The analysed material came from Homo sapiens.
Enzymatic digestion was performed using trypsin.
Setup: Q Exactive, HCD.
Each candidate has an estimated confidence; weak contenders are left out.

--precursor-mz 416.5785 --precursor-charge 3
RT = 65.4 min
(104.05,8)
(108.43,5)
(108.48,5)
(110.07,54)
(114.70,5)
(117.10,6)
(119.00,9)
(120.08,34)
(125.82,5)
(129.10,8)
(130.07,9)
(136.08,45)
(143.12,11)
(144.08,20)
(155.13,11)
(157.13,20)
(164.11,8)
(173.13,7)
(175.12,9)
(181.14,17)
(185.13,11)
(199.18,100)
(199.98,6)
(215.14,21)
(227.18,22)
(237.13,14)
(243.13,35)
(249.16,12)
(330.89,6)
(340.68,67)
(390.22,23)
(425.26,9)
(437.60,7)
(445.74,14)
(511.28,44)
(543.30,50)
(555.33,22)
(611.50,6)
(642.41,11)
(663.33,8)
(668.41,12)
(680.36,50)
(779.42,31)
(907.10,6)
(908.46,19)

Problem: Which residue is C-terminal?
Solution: That is arginine (R).

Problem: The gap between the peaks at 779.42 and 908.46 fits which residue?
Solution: Taking the difference yields 129.04, in agreement with glutamate (E), residue mass 129.04.

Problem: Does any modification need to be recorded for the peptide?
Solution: Yes. On the peptide: a heavy SILAC label on R10.

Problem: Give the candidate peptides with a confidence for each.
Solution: LILEVHQFSR(+6) (high)

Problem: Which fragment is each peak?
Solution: a(2) = 199.18 | y(5)^2 = 340.68 | immonium H = 110.07 | y(5) = 680.36 | y(4) = 543.30 | y(8)^2 = 511.28 | int LE = 243.13 | immonium F = 120.08 | y(6) = 779.42 | y(6)^2 = 390.22 | b(2) = 227.18 | int LE-CO = 215.14 | y(7) = 908.46 | y(1) = 181.14 | int VH = 237.13 | y(7)-H2O^2 = 445.74 | y(5)-NH3 = 663.33 | y(1)-NH3 = 164.11

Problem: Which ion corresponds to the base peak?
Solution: m/z 199.18, ion a(2), the first 2 residues (LI), charge 1+, minus CO.

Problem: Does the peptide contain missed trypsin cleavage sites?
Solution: No site was missed.

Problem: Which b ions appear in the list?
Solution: b2.

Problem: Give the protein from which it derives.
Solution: Spectrin beta chain, non-erythrocytic 1 (SPTBN1, Q01082), residues 2015 to 2024.